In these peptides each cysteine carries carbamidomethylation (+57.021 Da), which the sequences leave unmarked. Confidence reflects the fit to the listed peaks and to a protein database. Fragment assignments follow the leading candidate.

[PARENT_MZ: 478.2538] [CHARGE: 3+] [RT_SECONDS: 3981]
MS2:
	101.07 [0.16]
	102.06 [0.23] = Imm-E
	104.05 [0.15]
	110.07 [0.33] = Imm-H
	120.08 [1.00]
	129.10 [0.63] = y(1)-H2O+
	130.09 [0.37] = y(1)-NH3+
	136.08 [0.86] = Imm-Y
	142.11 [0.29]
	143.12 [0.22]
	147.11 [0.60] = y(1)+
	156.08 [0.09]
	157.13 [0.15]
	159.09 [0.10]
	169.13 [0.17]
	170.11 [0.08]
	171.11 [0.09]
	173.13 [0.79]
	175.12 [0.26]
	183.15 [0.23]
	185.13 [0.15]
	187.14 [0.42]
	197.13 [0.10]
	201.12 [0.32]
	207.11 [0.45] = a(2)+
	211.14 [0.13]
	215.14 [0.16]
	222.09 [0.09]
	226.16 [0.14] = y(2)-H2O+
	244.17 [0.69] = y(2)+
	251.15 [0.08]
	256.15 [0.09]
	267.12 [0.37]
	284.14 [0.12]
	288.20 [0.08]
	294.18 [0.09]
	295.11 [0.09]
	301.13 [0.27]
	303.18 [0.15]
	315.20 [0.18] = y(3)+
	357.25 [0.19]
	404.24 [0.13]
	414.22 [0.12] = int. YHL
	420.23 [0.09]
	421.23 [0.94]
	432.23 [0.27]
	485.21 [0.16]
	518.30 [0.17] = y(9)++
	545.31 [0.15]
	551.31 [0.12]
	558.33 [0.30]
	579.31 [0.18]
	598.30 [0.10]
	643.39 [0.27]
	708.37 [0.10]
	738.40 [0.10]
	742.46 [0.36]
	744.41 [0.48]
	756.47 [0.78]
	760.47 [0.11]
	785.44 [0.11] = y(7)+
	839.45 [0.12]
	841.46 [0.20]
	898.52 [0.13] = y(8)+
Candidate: AYYHLLEQ[Deamidated]VAPK, 0.95
Mods: deamidation on Q8 | Theoretical neutral mass: 1431.7398 Da | Mass error: -0.2 ppm | Explained intensity: 30% | Backbone bonds with an ion: 6 of 11 | Source protein: Plastin-2 (LCP1, P13796) | Residues: 298-309 | Protein's organism: Homo sapiens | Measured neutral mass: 1431.740 Da | Order not shown by the fragments: A1-Y3, L6-V9

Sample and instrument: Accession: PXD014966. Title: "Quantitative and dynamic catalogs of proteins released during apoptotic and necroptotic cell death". Species sampled: Homo sapiens. The sample: time: 3 h; method: label-free. The digesting enzyme was trypsin. Dissociation method: HCD.